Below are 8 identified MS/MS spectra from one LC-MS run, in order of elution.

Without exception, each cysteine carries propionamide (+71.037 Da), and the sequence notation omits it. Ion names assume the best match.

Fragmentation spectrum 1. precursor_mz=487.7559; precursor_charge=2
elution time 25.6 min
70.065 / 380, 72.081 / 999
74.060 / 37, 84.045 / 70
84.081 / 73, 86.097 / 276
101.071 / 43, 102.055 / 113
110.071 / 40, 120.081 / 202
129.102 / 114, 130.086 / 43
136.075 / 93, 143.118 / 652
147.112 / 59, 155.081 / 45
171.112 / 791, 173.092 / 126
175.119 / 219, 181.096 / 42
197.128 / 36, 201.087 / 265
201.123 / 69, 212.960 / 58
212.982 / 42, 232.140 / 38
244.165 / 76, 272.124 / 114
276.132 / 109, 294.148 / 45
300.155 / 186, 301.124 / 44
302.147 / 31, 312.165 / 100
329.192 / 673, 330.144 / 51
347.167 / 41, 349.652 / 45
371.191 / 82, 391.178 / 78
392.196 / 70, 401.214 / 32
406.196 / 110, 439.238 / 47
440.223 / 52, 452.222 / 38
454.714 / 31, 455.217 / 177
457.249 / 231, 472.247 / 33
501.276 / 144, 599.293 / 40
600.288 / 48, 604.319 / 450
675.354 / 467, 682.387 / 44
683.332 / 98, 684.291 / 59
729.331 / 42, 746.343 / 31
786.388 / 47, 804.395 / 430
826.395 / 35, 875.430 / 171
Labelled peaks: {"immonium V": 72.081, "b2": 171.112, "y3": 329.192, "a2": 143.118, "y6": 675.354, "y5": 604.319, "y7": 804.395, "immonium P": 70.065, "AE internal": 201.087, "y4": 457.249, "y1": 175.119, "immonium F": 120.081, "b3": 300.155, "y8": 875.430, "AE-CO internal": 173.092, "AEA internal": 272.124, "immonium E": 102.055, "FQ internal": 276.132, "y3-NH3": 312.165, "b4": 371.191, "immonium E-H2O": 84.045, "y4-NH3": 440.223, "y7-H2O": 786.388, "y4-H2O": 439.238, "PG internal": 155.081, "y5-NH3++": 294.148, "immonium Q": 101.071, "y2": 232.140}
Peptide candidates:
1) VAEAFQPGR [99%]
Formula: C43H67N13O13; Monoisotopic mass: 973.4981 Da; Precursor error: -0.9 ppm; Bond coverage: 8 of 8

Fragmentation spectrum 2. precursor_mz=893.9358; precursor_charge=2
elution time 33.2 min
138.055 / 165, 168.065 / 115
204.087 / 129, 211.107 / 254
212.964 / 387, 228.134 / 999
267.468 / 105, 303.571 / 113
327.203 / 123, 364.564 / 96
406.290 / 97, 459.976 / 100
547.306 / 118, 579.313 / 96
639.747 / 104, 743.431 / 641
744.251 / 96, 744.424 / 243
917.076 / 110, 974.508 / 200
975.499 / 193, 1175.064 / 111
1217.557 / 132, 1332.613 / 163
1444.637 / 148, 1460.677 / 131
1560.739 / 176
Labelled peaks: {"b2": 228.134, "y7": 743.431, "b2-NH3": 211.107, "y9": 974.508, "y12": 1332.613, "y13": 1460.677, "b3": 327.203, "y5": 547.306}
Peptide candidates:
1) VQVQDNEGCPVEATVK [90%]
Formula: C74H123N21O28S; Monoisotopic mass: 1785.8567 Da; Precursor error: +0.2 ppm; Bond coverage: 6 of 15

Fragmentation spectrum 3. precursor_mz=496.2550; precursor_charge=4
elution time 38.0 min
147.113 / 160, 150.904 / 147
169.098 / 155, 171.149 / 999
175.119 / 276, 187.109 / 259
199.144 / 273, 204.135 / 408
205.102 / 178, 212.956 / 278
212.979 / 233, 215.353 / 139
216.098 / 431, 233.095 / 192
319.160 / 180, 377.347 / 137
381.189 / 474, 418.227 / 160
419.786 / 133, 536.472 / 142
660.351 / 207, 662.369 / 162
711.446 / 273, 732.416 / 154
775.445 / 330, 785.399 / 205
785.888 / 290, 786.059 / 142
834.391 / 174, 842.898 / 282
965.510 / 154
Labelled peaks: {"a2": 171.149, "y2": 204.135, "y15++": 842.898, "b2": 199.144, "y2-NH3": 187.109, "y6": 660.351, "y14++": 785.399, "y3": 319.160, "y15-NH3++": 834.391, "y1": 147.113, "y4": 418.227}
Peptide candidates:
1) VVVDSANYHHTVEIVDGK [90%]
Formula: C87H136N24O29; Monoisotopic mass: 1980.9905 Da; Precursor error: +0.2 ppm; Bond coverage: 8 of 17

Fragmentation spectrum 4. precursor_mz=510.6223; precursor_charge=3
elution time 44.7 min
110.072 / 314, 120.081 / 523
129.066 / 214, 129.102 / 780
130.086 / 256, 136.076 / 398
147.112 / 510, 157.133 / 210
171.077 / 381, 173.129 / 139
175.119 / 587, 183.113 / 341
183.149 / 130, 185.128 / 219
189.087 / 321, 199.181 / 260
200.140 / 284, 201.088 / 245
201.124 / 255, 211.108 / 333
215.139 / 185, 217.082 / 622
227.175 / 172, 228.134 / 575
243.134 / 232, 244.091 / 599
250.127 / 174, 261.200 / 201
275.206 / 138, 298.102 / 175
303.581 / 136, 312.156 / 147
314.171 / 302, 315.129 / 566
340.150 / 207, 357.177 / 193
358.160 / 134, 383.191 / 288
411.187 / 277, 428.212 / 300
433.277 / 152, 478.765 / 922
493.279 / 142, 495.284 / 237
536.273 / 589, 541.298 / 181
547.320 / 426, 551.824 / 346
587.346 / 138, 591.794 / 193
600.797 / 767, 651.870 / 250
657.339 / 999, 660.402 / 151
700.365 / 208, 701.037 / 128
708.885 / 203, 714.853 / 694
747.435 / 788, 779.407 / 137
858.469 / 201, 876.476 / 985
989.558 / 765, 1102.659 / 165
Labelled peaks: {"y8": 876.476, "y7": 747.435, "y1-H2O": 129.102, "y9": 989.558, "b2": 228.134, "NEA internal": 315.129, "y1": 147.112, "y5": 547.320, "y10++": 551.824, "b2-NH3": 211.108, "EAL internal": 314.171, "b4": 428.212, "a2": 200.140, "b4-NH3": 411.187, "y1-NH3": 130.086, "y12++": 651.870, "y9++": 495.284, "y13-NH3++": 700.365, "b3-NH3": 340.150, "y13++": 708.885, "y8-H2O": 858.469, "b3": 357.177, "b5": 541.298, "y10": 1102.659, "y4": 433.277, "y6": 660.402, "y11++": 587.346, "y2": 275.206}
Peptide candidates:
1) LNEALLESINSAKK [99%]
Formula: C66H116N18O23; Monoisotopic mass: 1528.8461 Da; Precursor error: -0.7 ppm; Bond coverage: 12 of 13

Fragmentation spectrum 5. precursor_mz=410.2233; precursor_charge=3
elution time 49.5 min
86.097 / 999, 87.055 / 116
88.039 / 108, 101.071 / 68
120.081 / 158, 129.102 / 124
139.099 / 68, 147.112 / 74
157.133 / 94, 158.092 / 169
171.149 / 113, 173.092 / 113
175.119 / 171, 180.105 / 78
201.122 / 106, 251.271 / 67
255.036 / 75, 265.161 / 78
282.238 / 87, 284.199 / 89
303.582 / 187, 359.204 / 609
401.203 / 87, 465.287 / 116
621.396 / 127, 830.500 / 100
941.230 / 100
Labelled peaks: {"immonium L/I": 86.097, "y3": 359.204, "y1": 175.119, "y1-NH3": 158.092, "b2": 173.092, "immonium D": 88.039, "b4": 401.203, "y3++": 180.105, "immonium Q": 101.071}
Peptide candidates:
1) TALDLDQIPSR [90%]
Formula: C52H89N15O19; Monoisotopic mass: 1227.6459 Da; Precursor error: +1.8 ppm; Bond coverage: 4 of 10

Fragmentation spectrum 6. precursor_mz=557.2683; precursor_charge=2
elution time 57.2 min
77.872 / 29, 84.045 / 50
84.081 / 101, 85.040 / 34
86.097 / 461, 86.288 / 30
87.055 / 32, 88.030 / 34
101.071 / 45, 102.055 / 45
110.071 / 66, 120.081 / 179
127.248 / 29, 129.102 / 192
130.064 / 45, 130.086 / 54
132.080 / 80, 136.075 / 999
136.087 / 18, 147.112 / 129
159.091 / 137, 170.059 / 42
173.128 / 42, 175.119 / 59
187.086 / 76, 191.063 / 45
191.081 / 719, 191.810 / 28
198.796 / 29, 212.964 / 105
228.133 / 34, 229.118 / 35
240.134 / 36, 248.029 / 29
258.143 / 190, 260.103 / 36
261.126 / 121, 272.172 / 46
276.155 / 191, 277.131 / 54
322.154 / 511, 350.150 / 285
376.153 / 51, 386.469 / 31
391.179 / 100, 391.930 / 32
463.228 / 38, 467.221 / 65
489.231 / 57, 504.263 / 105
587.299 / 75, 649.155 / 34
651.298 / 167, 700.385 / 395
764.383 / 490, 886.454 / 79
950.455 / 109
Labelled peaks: {"immonium Y": 136.075, "a2": 322.154, "y6": 764.383, "immonium L/I": 86.097, "y6-CH4SO": 700.385, "b2": 350.150, "y1-H2O": 129.102, "y2": 276.155, "y2-H2O": 258.143, "y5": 651.298, "immonium W": 159.091, "y1": 147.112, "LM[Oxidation] internal": 261.126, "y7": 950.455, "y4": 504.263, "immonium K-NH3": 84.081, "y3": 391.179, "y5-CH4SO": 587.299, "y7-NH3++": 467.221, "LM[Oxidation]LD internal": 489.231, "y1-NH3": 130.086, "M[Oxidation]LD internal": 376.153, "immonium E-H2O": 84.045, "immonium E": 102.055, "b3": 463.228, "LD internal": 229.118}
Peptide candidates:
1) YWLM[Oxidation]LDEK [99%]
Formula: C52H76N10O15S; Monoisotopic mass: 1112.5212 Da; Precursor error: +0.7 ppm; Bond coverage: 7 of 7

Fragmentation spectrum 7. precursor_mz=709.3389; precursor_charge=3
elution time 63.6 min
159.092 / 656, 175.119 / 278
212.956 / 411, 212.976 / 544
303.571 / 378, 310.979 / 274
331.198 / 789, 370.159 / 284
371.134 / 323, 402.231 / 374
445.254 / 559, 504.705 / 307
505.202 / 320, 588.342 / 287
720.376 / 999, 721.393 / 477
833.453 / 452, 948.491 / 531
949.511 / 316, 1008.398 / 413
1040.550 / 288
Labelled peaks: {"y6": 720.376, "y4": 445.254, "y8": 948.491, "y7": 833.453, "b8": 1008.398, "b8++ iso1": 505.202, "b8++": 504.705, "y1": 175.119}
Peptide candidates:
1) FRDM[Oxidation]SPEEVADLFQAAQR [90%]
Formula: C91H140N26O31S; Monoisotopic mass: 2124.9899 Da; Precursor error: +2.4 ppm; Bond coverage: 6 of 17

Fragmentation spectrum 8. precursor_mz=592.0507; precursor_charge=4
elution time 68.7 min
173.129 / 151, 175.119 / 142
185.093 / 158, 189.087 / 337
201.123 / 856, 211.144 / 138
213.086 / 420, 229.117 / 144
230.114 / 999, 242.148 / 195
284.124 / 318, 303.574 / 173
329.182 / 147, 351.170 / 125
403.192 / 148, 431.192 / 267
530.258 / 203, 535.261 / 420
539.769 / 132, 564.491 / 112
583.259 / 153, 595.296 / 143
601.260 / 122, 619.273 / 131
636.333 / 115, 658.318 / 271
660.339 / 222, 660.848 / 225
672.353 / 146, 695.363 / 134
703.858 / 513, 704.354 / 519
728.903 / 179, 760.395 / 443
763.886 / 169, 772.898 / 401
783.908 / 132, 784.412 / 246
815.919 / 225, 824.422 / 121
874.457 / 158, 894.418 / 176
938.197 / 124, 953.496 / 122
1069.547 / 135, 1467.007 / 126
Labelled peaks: {"y12++ iso1": 704.354, "y12++": 703.858, "y13++": 760.395, "b2": 189.087, "PDA internal": 284.124, "PDAFVQ internal": 658.318, "PDAF internal": 431.192, "y14-NH3++": 815.919, "y11++": 660.339, "PDAFV internal": 530.258, "y7": 894.418, "QLS internal": 329.182, "b18+++": 672.353, "y10-NH3++": 595.296, "y9++": 539.769, "b6": 619.273, "y3": 351.170, "b6-H2O": 601.260, "y14++": 824.422}
Peptide candidates:
1) TSPDAFVQLSLQLAHYKDM[Oxidation]GK [90%]
Formula: C105H165N27O33S; Monoisotopic mass: 2364.1784 Da; Precursor error: -2.0 ppm; Bond coverage: 9 of 20

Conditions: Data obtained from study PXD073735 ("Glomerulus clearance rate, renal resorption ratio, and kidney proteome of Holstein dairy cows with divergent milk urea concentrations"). Sample species: Bos taurus. Experimental condition: strain: German Holstein; material: kidney cortex and medulla; medium: total mixed ration, 15% crude protein. Digest: trypsin. Instrument: Q Exactive HF.